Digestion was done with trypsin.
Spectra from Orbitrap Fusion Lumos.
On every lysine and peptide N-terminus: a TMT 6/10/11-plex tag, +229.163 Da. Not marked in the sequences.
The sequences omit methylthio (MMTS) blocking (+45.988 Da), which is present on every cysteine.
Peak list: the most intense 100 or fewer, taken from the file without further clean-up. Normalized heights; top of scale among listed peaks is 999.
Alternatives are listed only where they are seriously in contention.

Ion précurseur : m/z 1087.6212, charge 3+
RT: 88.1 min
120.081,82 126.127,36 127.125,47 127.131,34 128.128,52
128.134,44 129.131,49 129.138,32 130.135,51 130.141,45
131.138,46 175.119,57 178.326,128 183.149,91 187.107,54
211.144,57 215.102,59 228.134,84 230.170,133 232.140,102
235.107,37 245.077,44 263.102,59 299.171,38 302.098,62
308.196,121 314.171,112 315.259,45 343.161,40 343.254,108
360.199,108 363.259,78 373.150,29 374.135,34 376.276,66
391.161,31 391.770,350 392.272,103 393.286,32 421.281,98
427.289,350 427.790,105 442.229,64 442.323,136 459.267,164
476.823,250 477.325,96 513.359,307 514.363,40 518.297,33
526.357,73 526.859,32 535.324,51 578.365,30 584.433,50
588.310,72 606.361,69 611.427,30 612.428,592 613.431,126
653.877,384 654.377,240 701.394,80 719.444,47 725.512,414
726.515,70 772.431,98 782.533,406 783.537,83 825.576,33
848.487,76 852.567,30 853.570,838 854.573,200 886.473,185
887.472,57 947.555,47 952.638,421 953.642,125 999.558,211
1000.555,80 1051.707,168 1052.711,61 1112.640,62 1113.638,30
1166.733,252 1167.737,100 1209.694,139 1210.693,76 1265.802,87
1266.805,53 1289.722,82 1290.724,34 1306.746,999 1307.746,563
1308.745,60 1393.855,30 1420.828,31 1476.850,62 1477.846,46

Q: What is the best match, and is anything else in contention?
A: IVAVIGAVVDVQFDEGLPPILNALEVQGR
ID confidence: 0.99

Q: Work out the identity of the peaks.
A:
mz,ion
120.081,F immonium
126.127,tag reporter
127.125,tag reporter
127.131,tag reporter
128.128,tag reporter
128.134,tag reporter
129.131,tag reporter
129.138,tag reporter
130.135,tag reporter
130.141,tag reporter
131.138,tag reporter
175.119,y1
183.149,int LP-CO
187.107,int VD-CO
211.144,int LP
215.102,int VD
228.134,int VQ
230.170,whole tag
232.140,y2
235.107,int FD-CO
245.077,int DE
263.102,int FD
299.171,int LNA
302.098,int DEG
308.196,int LPP
314.171,int VVD
315.259,a1
343.161,int DVQ
343.254,b1
360.199,y3
391.161,int QFD
421.281,int LPPI
442.229,int VDVQ
442.323,b2
459.267,y4
513.359,b3
514.363,b3 13C
535.324,int PPILN
584.433,a4
588.310,y5
606.361,int PPILNA
612.428,b4
613.431,b4 13C
653.877,y12++
654.377,y12++ 13C
701.394,y6
725.512,b5
726.515,b5 13C
772.431,y7
782.533,b6
783.537,b6 13C
825.576,a7
853.570,b7
854.573,b7 13C
886.473,y8
887.472,y8 13C
952.638,b8
953.642,b8 13C
999.558,y9
1000.555,y9 13C
1051.707,b9
1052.711,b9 13C
1112.640,y10
1113.638,y10 13C
1166.733,b10
1167.737,b10 13C
1209.694,y11
1210.693,y11 13C
1265.802,b11
1266.805,b11 13C
1289.722,y12-NH3
1290.724,y12-NH3 13C
1306.746,y12
1307.746,y12 13C
1308.745,y12 13C2
1393.855,b12
1476.850,y14
1477.846,y14 13C